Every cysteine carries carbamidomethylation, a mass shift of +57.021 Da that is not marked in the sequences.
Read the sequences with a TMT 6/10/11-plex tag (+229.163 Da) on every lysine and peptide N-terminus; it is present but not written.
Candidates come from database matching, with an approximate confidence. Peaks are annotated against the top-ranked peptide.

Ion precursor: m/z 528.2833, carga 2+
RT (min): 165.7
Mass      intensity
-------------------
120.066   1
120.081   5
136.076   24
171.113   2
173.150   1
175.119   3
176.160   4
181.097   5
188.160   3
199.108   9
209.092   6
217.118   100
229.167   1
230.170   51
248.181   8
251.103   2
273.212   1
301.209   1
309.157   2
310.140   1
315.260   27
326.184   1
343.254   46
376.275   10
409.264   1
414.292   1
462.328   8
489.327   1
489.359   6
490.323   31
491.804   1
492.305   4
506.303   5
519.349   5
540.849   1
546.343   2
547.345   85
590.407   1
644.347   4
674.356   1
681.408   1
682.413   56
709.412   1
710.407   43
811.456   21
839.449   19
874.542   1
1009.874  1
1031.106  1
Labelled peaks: 120.066 -> y1 | 120.081 -> immonium F | 136.076 -> immonium Y | 199.108 -> y2-18 | 217.118 -> y2 | 230.170 -> tag ion | 315.260 -> a1 | 343.254 -> b1 | 462.328 -> a2 | 490.323 -> b2 | 519.349 -> a3 | 547.345 -> b3 | 682.413 -> a4 | 710.407 -> b4 | 811.456 -> a5 | 839.449 -> b5
Sequence: LFGYEPT
Confidence: 0.98
Modified residues: only the fixed ones
Chemical formula: C48[13C]4H75N8[15N]O14
Precursor error: -1.7 ppm
Intensity explained: 86%
Cleavages seen: 6 of 6
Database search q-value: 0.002
Protein match: NAD(P)H-hydrate epimerase (NAXE, Q8NCW5)
Taxon: Homo sapiens
Observed mass: 1054.552 Da
Peptide ends: one end was not made by the enzyme
Stretches of unproven order: none

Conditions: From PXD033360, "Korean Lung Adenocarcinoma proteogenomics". The sample originates from Homo sapiens. The sample: material: lung tissue; clinical group: never-smoker lung adenocarcinoma without EGFR or ALK alteration; extract: tryptic peptides, high-pH reversed-phase fraction, global proteome; fraction: 7. Protein cleavage by trypsin. The spectra come from Q Exactive, and fragmentation was by HCD.